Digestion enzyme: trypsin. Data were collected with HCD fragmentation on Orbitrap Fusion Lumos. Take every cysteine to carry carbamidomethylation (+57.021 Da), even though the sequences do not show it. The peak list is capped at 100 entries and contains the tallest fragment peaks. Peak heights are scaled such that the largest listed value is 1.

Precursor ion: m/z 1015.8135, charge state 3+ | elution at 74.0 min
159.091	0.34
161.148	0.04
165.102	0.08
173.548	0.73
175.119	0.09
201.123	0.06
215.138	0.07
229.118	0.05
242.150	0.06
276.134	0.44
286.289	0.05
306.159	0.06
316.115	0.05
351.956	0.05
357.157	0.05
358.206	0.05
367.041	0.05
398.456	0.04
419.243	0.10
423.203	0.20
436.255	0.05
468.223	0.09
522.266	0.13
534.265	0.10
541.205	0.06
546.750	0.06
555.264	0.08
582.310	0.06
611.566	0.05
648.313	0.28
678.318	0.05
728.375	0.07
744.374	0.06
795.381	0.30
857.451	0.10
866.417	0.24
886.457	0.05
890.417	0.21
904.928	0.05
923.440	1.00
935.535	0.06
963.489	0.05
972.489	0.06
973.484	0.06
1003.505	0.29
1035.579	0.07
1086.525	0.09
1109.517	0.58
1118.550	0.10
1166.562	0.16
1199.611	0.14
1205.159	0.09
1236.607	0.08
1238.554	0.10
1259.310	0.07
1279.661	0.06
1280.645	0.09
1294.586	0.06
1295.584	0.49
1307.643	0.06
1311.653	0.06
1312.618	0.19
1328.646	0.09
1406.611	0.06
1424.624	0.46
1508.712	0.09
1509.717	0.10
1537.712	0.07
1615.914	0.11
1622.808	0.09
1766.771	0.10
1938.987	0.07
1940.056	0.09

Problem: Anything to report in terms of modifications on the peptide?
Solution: No, nothing to report.

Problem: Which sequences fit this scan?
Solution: FQFPPSWLYIDNIEGEWGAFNDIMR
Confidence in the match: 99%

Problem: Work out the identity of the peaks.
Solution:
- imm. W, 159.091
- y1, 175.119
- int(ID-CO), 201.123
- int(ID), 229.118
- b2, 276.134
- y2, 306.159
- int(EGE), 316.115
- y3, 419.243
- b3, 423.203
- int(PPSW), 468.223
- y4, 534.265
- y9-NH3++, 546.750
- y9++, 555.264
- y5, 648.313
- int(PPSWLY), 744.374
- y6, 795.381
- y7, 866.417
- b7, 890.417
- y8, 923.440
- b8, 1003.505
- y9, 1109.517
- b9, 1166.562
- y10, 1238.554
- b10, 1279.661
- y11, 1295.584
- y12-H2O, 1406.611
- y12, 1424.624
- b12, 1508.712
- b12 13C, 1509.717
- y13, 1537.712
- y15, 1766.771